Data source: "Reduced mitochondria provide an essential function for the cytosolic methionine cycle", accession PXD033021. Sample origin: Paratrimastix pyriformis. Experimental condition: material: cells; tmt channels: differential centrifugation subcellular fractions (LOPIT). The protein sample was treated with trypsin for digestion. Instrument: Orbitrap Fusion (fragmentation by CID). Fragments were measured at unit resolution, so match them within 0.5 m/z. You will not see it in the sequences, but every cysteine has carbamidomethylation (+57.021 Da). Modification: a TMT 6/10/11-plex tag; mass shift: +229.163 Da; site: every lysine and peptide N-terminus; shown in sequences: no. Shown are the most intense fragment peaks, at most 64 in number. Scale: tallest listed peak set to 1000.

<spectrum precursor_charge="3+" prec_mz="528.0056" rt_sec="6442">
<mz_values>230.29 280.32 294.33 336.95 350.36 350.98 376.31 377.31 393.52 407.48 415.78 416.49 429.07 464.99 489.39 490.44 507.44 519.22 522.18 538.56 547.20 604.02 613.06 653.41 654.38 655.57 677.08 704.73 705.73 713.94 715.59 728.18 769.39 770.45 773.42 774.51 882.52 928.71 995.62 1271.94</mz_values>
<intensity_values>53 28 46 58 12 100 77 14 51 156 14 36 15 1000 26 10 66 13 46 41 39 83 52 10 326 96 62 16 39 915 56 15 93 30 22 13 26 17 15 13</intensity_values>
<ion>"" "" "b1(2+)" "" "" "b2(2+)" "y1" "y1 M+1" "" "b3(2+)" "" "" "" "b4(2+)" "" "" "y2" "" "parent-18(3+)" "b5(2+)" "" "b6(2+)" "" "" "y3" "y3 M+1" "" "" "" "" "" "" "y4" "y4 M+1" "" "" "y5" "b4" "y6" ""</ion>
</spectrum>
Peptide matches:
* KLIDFMK: 0.70
* KLLDFMK: 0.30
These differ only by I and L, which have the same mass.
Neutral mass: 1580.995 Da